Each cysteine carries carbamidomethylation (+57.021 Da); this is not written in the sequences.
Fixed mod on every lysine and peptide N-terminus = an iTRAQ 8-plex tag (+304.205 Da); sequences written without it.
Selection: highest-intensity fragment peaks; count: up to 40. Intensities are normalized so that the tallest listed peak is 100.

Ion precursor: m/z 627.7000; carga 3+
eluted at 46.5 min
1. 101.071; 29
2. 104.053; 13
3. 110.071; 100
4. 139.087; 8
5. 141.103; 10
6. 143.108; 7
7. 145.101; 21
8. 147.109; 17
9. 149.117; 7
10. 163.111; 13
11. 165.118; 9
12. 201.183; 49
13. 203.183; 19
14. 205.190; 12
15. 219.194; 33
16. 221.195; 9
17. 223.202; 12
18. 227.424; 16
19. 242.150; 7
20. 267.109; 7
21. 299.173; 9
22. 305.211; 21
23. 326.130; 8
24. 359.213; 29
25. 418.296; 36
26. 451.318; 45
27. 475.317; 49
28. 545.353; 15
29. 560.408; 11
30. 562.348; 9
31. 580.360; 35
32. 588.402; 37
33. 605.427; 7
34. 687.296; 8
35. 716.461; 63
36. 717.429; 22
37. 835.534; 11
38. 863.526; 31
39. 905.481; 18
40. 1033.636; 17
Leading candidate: LGLQFIGMHEK
Certainty: 99%
Other contenders: -
Molecular formula: C72[13C]14H141N21[15N]2O21S | Calculated monoisotopic mass: 1880.0803 Da | Backbone bonds with an ion: 10 of 10 | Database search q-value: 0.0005
Matched peaks: 101.07 [imm(Q)], 104.05 [imm(M)], 110.07 [imm(H)], 242.15 [internal-LQ], 267.11 [internal-HE], 299.17 [internal-GLQ], 305.21 [whole tag], 326.13 [internal-GMH], 359.21 [y3++], 418.30 [b1], 451.32 [y1], 475.32 [b2], 560.41 [a3], 562.35 [y2-H2O], 580.36 [y2], 588.40 [b3], 716.46 [b4], 835.53 [a5], 863.53 [b5], 905.48 [y5], 1033.64 [b7]

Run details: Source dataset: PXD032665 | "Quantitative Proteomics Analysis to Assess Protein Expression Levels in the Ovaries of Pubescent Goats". The sample under study is from Capra hircus. Experimental condition: strain: Anhui white goat; material: ovary; itraq mix: prepubertal and pubertal ovaries. Digestion enzyme: trypsin. Spectrometer: Q Exactive HF.